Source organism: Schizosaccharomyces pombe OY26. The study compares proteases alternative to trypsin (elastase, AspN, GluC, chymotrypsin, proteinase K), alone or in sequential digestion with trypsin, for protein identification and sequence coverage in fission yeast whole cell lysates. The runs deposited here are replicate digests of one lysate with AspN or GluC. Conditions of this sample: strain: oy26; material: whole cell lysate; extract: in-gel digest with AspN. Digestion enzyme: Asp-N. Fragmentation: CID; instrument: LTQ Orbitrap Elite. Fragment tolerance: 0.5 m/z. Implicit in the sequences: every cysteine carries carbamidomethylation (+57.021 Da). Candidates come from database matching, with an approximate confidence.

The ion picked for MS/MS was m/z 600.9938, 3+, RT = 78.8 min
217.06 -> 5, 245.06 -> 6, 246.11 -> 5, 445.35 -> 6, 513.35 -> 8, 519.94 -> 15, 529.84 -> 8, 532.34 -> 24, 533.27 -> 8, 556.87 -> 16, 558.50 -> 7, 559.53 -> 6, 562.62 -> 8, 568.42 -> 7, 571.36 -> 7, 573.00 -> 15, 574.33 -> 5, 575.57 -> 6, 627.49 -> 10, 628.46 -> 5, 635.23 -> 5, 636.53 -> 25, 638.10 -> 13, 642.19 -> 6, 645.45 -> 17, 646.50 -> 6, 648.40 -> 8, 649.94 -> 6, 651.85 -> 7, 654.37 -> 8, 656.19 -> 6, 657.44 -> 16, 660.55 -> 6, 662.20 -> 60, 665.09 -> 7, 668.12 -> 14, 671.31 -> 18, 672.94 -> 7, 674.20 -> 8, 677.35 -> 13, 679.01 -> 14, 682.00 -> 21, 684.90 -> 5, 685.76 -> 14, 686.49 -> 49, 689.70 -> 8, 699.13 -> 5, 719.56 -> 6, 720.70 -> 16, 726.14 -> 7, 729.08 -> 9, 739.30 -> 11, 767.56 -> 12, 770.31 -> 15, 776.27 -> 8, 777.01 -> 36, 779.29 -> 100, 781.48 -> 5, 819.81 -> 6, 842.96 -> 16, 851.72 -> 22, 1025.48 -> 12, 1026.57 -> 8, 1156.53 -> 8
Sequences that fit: {"DEWVRPELMISAKKV": "99%"}
Calculated mass: 1799.9604 Da | Protein's organism: Schizosaccharomyces pombe | Observed mass: 1799.960 Da | Order not fixed by the main ion series: D1-E2, P6-L8, A12-V15
Interpreted peaks: 217.06 (a2); 245.06 (b2); 519.94 (y13+++); 532.34 (y5); 533.27 (y5 isotope); 558.50 (y10++); 627.49 (y6-H2O or y11-H2O++); 635.23 (b10++); 636.53 (y11++); 645.45 (y6); 646.50 (y6 isotope); 679.01 (b11++); 685.76 (y12++); 776.27 (y7); 779.29 (y13++); 1025.48 (b8); 1026.57 (b8 isotope); 1156.53 (b9)